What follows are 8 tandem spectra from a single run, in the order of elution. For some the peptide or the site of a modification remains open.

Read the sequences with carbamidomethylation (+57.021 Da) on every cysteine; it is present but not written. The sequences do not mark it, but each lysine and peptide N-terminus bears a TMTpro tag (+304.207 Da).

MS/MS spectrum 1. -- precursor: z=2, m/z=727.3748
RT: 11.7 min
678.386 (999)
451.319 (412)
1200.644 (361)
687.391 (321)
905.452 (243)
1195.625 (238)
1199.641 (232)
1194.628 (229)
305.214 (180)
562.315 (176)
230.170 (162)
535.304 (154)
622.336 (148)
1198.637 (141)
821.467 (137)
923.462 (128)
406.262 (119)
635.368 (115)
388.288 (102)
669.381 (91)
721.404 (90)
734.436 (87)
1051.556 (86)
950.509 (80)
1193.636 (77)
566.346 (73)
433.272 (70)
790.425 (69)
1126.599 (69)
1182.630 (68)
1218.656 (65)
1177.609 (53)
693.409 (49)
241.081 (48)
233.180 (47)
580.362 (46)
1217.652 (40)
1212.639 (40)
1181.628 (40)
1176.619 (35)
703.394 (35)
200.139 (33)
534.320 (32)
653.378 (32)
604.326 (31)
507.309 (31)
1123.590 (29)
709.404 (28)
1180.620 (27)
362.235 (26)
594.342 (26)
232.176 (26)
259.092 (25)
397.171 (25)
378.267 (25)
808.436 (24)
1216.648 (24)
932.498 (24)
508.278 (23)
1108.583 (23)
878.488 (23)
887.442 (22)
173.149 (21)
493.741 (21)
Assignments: 678.386 = precursor-H3PO4++, 451.319 = y(1)+, 905.452 = b(6)-H3PO4+, 305.214 = intact tag, 535.304 = b(2)+, 622.336 = b(3)+, 821.467 = y(5)-H3PO4+, 406.262 = b(1)+, 635.368 = y(3)-H3PO4+, 721.404 = b(4)+, 734.436 = y(4)-H3PO4+, 950.509 = y(6)-H3PO4+, 566.346 = y(2)+, 790.425 = b(5)-H3PO4+, 693.409 = a(4)+, 703.394 = b(4)-H2O+, 604.326 = b(3)-H2O+, 507.309 = a(2)+, 594.342 = a(3)+, 378.267 = a(1)+
Ranking:
- TESVS(+79.97)DK [near certain]

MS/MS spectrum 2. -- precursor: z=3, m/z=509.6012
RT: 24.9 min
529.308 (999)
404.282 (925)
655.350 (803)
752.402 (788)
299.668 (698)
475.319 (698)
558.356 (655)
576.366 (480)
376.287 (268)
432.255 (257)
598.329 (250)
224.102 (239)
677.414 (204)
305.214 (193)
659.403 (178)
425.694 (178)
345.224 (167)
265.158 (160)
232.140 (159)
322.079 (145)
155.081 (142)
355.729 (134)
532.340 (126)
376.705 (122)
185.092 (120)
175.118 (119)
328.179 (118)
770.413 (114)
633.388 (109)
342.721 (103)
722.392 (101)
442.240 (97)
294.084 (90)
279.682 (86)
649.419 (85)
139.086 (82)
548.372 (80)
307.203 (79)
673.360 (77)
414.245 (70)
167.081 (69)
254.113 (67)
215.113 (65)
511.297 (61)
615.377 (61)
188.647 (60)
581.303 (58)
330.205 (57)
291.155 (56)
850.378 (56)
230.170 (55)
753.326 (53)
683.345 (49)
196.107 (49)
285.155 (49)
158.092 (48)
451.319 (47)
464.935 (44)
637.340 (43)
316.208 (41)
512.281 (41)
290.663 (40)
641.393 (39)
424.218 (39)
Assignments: 529.308 = y(5)+, 404.282 = b(1)+, 655.350 = y(7)-H3PO4+, 752.402 = y(8)-H3PO4+, 299.668 = y(6)-H3PO4++, 475.319 = b(2)+, 558.356 = b(3)-H2O+, 576.366 = b(3)+, 376.287 = a(1)+, 432.255 = y(4)+, 598.329 = y(6)-H3PO4+, 677.414 = b(4)+, 305.214 = intact tag, 659.403 = b(4)-H2O+, 425.694 = y(8)++, 345.224 = y(3)+, 265.158 = y(5)++, 232.140 = y(2)+, 322.079 = internal PGS(+79.97), 155.081 = internal PG, 376.705 = y(8)-H3PO4++, 185.092 = internal PS, 175.118 = y(1)+, 328.179 = y(7)-H3PO4++, 649.419 = a(4)+, 548.372 = a(3)+, 414.245 = y(4)-H2O+, 167.081 = internal PS-H2O, 215.113 = y(2)-NH3+, 511.297 = y(5)-H2O+, 850.378 = y(8)+, 753.326 = y(7)+, 158.092 = y(1)-NH3+, 512.281 = y(5)-NH3+
Ranking:
- VATTPGS(+79.97)PSLGR [near certain]

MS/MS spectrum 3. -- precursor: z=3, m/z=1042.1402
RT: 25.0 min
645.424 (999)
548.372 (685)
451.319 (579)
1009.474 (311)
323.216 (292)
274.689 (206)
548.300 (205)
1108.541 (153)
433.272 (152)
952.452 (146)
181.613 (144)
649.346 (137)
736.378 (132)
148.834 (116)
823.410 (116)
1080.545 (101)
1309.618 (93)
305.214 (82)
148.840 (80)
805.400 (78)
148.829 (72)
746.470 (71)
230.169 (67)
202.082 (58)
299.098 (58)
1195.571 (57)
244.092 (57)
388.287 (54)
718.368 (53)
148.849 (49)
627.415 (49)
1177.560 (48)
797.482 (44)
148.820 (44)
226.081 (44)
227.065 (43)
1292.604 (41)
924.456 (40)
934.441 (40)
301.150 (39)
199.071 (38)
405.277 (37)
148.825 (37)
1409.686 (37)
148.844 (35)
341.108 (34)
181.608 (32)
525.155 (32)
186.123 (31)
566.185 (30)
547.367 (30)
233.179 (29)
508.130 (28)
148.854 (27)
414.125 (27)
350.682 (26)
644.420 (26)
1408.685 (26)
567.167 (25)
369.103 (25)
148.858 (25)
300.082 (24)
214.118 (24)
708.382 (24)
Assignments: 645.424 = y(3)+, 548.372 = y(2)+, 451.319 = y(1)+, 1009.474 = b(7)+, 323.216 = y(3)++, 274.689 = y(2)++, 548.300 = b(2)+, 1108.541 = b(8)+, 433.272 = b(1)+, 952.452 = b(6)+, 649.346 = b(3)+, 736.378 = b(4)+, 823.410 = b(5)+, 1080.545 = a(8)+, 1309.618 = b(10)+, 305.214 = intact tag, 805.400 = b(5)-H2O+, 746.470 = y(4)+, 202.082 = internal SN, 1195.571 = b(9)+, 244.092 = internal DQ, 718.368 = b(4)-H2O+, 627.415 = y(3)-H2O+, 1177.560 = b(9)-H2O+, 924.456 = a(6)+, 934.441 = b(6)-H2O+, 301.150 = internal VSN, 405.277 = a(1)+, 1409.686 = b(11)+ isotope, 186.123 = internal NV-CO, 1408.685 = b(11)+, 214.118 = internal NV, 708.382 = a(4)+
Ranking:
- QDTSSEGVSNVEDQNDS(+79.97)DSTPPK [toss-up]
- QDTSSEGVSNVEDQNDSDS(+79.97)TPPK [toss-up]
Positional isomers that this scan does not fully resolve.

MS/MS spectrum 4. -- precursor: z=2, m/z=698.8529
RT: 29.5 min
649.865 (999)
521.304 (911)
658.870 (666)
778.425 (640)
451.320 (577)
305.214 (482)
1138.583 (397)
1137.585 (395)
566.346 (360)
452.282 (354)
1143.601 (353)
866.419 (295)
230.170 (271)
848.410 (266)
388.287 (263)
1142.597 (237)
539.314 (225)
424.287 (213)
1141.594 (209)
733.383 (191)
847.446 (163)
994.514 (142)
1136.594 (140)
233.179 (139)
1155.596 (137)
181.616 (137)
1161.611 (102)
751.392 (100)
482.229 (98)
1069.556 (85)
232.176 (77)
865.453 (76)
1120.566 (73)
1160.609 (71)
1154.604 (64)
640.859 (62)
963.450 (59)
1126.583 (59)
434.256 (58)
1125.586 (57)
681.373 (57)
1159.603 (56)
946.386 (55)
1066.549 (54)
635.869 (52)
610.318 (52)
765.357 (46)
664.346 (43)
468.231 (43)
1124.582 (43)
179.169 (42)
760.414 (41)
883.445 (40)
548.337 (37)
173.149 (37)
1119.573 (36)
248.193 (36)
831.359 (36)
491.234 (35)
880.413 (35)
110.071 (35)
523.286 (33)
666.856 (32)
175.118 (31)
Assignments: 649.865 = precursor-H3PO4++, 451.320 = y(1)+, 305.214 = intact tag, 566.346 = y(2)+, 848.410 = b(6)-H3PO4+, 733.383 = b(5)-H3PO4+, 946.386 = b(6)+, 664.346 = b(4)+, 548.337 = y(2)-H2O+, 831.359 = b(5)+
Ranking:
- SSNAS(+79.97)DK [very likely]

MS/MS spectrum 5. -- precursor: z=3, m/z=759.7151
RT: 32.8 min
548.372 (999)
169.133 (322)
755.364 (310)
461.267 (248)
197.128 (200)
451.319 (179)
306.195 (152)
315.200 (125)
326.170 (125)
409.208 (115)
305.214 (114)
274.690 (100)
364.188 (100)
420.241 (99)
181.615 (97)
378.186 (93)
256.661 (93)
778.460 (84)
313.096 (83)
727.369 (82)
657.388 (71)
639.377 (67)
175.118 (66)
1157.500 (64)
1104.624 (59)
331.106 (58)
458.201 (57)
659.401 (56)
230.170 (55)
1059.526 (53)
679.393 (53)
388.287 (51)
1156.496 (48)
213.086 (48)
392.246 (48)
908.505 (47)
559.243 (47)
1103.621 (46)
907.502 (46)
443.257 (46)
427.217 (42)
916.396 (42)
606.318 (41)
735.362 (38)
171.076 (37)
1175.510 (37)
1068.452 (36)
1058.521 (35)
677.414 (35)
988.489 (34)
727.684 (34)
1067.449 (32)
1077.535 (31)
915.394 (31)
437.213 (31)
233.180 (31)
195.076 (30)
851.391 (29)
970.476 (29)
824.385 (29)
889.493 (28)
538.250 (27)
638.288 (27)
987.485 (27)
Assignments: 548.372 = y(2)+, 169.133 = internal PV-CO, 755.364 = b(4)+, 461.267 = b(2)-H3PO4+, 197.128 = internal PV, 451.319 = y(1)+, 326.170 = internal PVE, 305.214 = intact tag, 274.690 = y(2)++, 778.460 = y(4)+, 727.369 = a(4)+, 657.388 = b(4)-H3PO4+, 1157.500 = b(8)-H2O+ isotope, 1104.624 = y(7)+ isotope, 659.401 = y(3)-H2O+, 1156.496 = b(8)-H2O+, 392.246 = b(1)+, 908.505 = y(5)+ isotope, 559.243 = b(2)+, 1103.621 = y(7)+, 907.502 = y(5)+, 427.217 = internal PVET, 677.414 = y(3)+, 915.394 = b(5)+, 889.493 = y(5)-H2O+, 638.288 = b(3)-H2O+
Ranking:
- SS(+79.97)PVCSTAPVETEPK [near certain]

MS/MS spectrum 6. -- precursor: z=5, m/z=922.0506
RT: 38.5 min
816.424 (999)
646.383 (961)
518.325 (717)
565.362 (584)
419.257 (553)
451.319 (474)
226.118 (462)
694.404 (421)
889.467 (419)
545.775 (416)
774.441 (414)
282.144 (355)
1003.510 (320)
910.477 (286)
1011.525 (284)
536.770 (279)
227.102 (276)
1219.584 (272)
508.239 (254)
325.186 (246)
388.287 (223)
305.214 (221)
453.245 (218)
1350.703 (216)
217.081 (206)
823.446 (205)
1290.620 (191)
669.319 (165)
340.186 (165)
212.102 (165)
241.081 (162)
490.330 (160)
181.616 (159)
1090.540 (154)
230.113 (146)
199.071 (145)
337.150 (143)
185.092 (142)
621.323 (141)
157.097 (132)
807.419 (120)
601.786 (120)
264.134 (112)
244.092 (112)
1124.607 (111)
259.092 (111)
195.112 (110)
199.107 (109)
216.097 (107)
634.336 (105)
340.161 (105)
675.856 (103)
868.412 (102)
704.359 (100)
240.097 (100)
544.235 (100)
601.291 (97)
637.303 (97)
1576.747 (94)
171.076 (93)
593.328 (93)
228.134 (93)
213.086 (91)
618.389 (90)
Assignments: 816.424 = y(12)++, 646.383 = b(3)+, 518.325 = b(2)+, 565.362 = y(2)+, 419.257 = b(1)+, 451.319 = y(1)+, 226.118 = internal QP, 694.404 = y(3)+, 889.467 = b(5)+, 774.441 = b(4)+, 282.144 = internal SPP, 1003.510 = b(6)+, 910.477 = y(5)+, 1011.525 = y(6)+, 227.102 = internal PE, 1219.584 = b(8)+, 508.239 = internal PPSPE, 325.186 = internal PQV, 305.214 = intact tag, 453.245 = internal QPQV, 1350.703 = y(9)+, 217.081 = internal SE, 823.446 = y(4)+, 1290.620 = b(9)+, 669.319 = internal PQVQTD, 340.186 = internal PEL, 212.102 = internal TQ-H2O, 241.081 = internal EE-H2O, 490.330 = a(2)+, 1090.540 = b(7)+, 230.113 = internal TQ, 199.071 = internal SE-H2O, 185.092 = internal SP, 621.323 = internal PPSPEL, 157.097 = internal SP-CO, 807.419 = y(12)-H2O++, 264.134 = internal SPP-H2O, 244.092 = internal QD, 1124.607 = y(7)+, 259.092 = internal EE, 195.112 = internal PP, 199.107 = internal PE-CO, 216.097 = internal SQ, 675.856 = y(9)++, 1576.747 = b(12)+, 228.134 = internal VQ, 618.389 = a(3)+
Ranking:
- NVQQDNSEAGTQPQVQTDAQQTSQSPPSPELTSEENK [near certain]

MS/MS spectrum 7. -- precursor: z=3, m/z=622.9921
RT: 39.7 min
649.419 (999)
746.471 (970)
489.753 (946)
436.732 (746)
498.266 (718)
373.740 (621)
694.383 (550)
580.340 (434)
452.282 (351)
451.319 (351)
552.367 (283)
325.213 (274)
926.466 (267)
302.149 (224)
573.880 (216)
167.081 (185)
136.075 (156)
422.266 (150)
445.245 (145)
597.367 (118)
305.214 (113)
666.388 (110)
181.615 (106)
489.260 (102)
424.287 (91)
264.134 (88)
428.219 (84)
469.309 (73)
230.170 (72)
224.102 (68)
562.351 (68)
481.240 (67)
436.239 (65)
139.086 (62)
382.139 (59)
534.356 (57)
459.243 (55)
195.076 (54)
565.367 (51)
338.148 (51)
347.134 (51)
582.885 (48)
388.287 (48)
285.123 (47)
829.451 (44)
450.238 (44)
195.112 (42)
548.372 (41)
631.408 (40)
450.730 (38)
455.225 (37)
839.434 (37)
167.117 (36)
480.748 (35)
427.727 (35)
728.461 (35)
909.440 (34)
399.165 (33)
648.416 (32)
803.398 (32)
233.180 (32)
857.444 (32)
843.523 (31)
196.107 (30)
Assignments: 649.419 = y(3)+, 746.471 = y(4)+, 373.740 = y(4)++, 694.383 = b(3)+, 580.340 = b(2)+, 452.282 = b(1)+, 451.319 = y(1)+, 552.367 = y(2)+, 325.213 = y(3)++, 926.466 = b(5)-H3PO4+, 136.075 = imm. Y, 422.266 = y(5)++, 305.214 = intact tag, 666.388 = a(3)+, 424.287 = a(1)+, 534.356 = y(2)-H2O+, 829.451 = a(4)+, 195.112 = internal PP, 631.408 = y(3)-H2O+, 839.434 = b(4)-H2O+, 167.117 = internal PP-CO, 728.461 = y(4)-H2O+, 857.444 = b(4)+, 843.523 = y(5)+
Ranking:
- FQNYS(+79.97)PPPTK [near certain]

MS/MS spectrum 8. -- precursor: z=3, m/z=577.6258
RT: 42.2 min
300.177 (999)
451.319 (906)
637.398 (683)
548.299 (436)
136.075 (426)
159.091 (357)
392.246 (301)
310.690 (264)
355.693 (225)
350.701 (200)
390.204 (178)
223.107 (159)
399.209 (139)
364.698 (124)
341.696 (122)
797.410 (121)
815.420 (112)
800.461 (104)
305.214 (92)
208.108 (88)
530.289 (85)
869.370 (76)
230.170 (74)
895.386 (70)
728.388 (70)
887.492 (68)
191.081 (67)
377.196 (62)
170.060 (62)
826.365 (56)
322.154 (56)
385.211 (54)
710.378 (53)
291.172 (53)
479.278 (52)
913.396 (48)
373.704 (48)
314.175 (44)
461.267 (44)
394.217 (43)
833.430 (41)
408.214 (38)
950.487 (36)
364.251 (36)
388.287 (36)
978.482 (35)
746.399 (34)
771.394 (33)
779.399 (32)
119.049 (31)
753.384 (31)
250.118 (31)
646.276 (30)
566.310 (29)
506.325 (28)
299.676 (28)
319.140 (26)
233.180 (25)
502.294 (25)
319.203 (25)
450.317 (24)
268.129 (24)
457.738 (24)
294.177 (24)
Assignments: 451.319 = y(1)+, 637.398 = y(2)+, 548.299 = b(3)-H3PO4+, 136.075 = imm. Y, 159.091 = imm. W, 392.246 = b(1)+, 310.690 = y(2)-NH3++, 800.461 = y(3)+, 305.214 = intact tag, 887.492 = y(4)+, 826.365 = b(5)-H2O+, 479.278 = b(2)+, 913.396 = b(6)-H2O+, 461.267 = b(2)-H2O+, 833.430 = b(6)-H3PO4+, 364.251 = a(1)+, 746.399 = b(5)-H3PO4+, 646.276 = b(3)+, 319.203 = y(2)++
Ranking:
- SSS(+79.97)PTSYWK [very likely]

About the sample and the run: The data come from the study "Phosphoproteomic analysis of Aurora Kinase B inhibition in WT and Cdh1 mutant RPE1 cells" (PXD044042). The sample is from Homo sapiens. The study asks how inhibition of Aurora kinase B with barasertib changes protein phosphorylation in wild-type and Cdh1 mutant RPE1 cells. Conditions were multiplexed with TMT16 labelling, and phosphopeptides were enriched and analysed; both runs hold the pooled labelled mix. Protease for the digest: trypsin. Note that the data were acquired on Orbitrap Eclipse with HCD fragmentation.